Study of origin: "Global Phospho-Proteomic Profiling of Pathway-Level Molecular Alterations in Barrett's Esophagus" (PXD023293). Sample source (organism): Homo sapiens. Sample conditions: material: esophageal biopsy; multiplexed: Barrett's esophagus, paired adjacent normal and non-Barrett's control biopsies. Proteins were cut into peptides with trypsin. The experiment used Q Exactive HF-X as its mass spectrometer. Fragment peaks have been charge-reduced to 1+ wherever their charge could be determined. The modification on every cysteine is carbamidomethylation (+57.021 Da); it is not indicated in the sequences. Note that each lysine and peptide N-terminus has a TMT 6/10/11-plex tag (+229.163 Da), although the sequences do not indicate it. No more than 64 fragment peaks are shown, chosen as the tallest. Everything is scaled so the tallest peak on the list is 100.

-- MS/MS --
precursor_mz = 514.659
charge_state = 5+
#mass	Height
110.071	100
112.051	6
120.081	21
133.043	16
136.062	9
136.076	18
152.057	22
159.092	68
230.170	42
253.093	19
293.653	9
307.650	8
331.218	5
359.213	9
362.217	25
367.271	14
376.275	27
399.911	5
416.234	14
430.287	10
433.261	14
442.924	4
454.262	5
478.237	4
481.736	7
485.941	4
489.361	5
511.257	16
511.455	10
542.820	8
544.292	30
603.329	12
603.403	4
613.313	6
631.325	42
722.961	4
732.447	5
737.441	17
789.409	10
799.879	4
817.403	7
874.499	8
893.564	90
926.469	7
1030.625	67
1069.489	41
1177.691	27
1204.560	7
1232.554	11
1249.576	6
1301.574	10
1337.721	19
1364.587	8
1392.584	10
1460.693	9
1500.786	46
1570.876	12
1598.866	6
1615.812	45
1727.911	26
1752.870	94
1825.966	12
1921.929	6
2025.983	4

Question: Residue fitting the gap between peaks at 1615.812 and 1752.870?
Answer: A residue mass of 137.059, that of histidine (H), matches the observed gap of 137.058.

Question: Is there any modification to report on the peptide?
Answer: None.

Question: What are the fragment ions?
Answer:
  376.275 y1 +K
  367.271 y2++ +K
  893.564 y3 +C
  1030.625 y4 +H
  1177.691 y5 +F
  1337.721 y6 +C
  1500.786 y7 +Y
  1615.812 y8 +D
  1752.870 y9 +H
  2025.983 y11 +SW
  359.213 b1 +E
  416.234 b2 +G
  544.292 b3 +Q
  631.325 b4 +S
  817.403 b5 +W
  1069.489 b7 +HD
  1232.554 b8 +Y
  1392.584 b9 +C
  1921.929 y10-NH3
  613.313 b4-H2O
  331.218 a1
  603.329 a4
  789.409 a5
  1204.560 a8
  1364.587 a9
  511.257 parent-NH3^5
  253.093 int. HD
  110.071 imm H
  120.081 imm F
  133.043 imm C(cam)
  136.076 imm Y
  159.092 imm W
  230.170 intact tag
  511.455 parent-NH3^5 13C

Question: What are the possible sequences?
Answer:
1) EGQSWHDYCFHCKK - near certain

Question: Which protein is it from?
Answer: Isoform 1 of Four and a half LIM domains protein 1 (FHL1, Q13642-1), residues 241 to 254; the same sequence is also encoded elsewhere (other genes: 2).